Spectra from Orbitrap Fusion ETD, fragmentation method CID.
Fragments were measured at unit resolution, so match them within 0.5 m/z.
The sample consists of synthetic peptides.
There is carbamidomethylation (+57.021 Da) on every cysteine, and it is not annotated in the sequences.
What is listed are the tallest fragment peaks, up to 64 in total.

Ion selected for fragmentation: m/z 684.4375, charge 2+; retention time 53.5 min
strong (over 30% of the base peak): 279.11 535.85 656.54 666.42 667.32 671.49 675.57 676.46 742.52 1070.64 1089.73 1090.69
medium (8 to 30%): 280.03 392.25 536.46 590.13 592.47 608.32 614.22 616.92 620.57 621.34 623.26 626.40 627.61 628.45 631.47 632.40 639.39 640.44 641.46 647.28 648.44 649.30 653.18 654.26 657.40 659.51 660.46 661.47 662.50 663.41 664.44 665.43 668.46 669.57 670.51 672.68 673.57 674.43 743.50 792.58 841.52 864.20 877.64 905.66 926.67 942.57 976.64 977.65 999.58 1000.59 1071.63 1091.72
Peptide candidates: {"LAIPAAKLVVLPY": 0.99}
Modified residues: none | Formula: C68H114N14O15 | Monoisotopic mass: 1366.8588 Da | Precursor mass error: +1.2 ppm | Matched intensity: 33% | Bonds covered: 5 of 12 | Neutral mass: 1366.860 Da | Cleavage: one end was not made by the enzyme | Order taken from the database: L1-A2, P4-V9, P12-Y13
Matched peaks: b11 1089.73 | prec-H2O++ 675.57 | b11 isotope 1090.69 | y2 279.11 | y10 1070.64 | y10++ 535.85 | y10 isotope 1071.63 | b10 976.64 | y3 392.25 | y11++ 592.47 | b9 877.64